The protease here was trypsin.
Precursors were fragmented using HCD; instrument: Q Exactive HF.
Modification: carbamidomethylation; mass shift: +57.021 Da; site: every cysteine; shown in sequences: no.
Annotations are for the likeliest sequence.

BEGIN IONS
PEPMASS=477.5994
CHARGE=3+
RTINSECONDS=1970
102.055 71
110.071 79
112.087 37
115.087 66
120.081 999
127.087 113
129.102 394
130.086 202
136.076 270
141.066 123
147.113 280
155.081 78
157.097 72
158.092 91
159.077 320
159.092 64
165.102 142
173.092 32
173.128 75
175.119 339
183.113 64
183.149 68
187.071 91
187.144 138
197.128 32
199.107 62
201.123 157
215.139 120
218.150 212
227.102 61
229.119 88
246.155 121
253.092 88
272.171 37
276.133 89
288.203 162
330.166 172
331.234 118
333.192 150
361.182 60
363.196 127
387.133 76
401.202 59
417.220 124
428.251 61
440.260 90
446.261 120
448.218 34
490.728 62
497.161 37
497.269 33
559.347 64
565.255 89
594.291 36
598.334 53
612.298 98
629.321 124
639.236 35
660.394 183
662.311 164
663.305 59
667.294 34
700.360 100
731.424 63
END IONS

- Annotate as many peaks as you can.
  y1-H2O 129.102, y1-NH3 130.086, y1 147.113, y2-NH3 201.123, y2 218.150, internal TLD 330.166, y3 331.234, internal ATLD 401.202, b4 428.251, y4 446.261, b5-H2O 497.269, y5 559.347, b6-NH3 612.298, b6 629.321, y6 660.394, b7 700.360, y7 731.424

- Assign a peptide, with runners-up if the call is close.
  KLDASNAATLDIAK (0.99)

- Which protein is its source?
  Transaldolase (PTTT1_LOCUS7228, A0A8J9X1Q8), residues 188 to 201.

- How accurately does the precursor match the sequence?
  Using the theoretical m/z of 477.5998, one obtains an error of -0.9 ppm.

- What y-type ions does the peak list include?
  y1, y2, y3, y4, y5, y6 and y7.